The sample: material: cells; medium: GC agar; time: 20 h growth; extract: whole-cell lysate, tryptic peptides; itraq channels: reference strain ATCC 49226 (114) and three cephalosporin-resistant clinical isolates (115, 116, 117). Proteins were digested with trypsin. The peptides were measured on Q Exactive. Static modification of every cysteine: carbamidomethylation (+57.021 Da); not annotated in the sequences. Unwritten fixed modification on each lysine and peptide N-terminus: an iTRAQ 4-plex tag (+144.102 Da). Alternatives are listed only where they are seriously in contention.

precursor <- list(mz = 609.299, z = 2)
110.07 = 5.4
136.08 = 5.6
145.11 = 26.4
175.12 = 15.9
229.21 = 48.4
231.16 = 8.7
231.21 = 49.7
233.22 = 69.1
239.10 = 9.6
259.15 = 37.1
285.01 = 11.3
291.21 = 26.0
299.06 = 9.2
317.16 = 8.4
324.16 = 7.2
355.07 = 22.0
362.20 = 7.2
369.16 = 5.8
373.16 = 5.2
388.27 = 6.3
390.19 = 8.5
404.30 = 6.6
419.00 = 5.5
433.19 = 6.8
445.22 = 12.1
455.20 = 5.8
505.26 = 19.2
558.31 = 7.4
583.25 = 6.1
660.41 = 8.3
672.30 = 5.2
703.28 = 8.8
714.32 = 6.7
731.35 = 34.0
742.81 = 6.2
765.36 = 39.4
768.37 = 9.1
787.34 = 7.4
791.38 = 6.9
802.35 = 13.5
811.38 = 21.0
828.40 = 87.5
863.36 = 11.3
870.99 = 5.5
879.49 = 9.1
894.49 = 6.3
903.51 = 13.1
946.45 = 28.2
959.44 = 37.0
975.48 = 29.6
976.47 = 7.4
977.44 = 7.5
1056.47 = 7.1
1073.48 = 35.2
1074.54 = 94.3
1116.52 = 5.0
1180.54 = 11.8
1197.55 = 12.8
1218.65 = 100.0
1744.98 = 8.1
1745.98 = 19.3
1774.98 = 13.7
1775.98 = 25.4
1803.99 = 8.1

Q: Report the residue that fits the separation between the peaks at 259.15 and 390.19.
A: Taking the difference yields 131.04, in agreement with methionine (M), residue mass 131.04.

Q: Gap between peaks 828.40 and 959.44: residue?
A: The step is 131.04; methionine (M) has residue mass 131.04 and matches it.

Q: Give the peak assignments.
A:
145.11  intact tag
175.12  y1
231.16  a1
259.15  b1
324.16  internal PPE
362.20  a2
373.16  b2-NH3
390.19  b2
455.20  internal MPPE
505.26  y4
583.25  internal PPEMQ
714.32  y6-NH3
731.35  y6
811.38  y7-NH3
828.40  y7
959.44  y8

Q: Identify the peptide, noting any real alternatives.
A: NMPPEMQAR
ID confidence: near certain
Other possibilities: nothing close

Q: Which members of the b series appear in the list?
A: b1 and b2.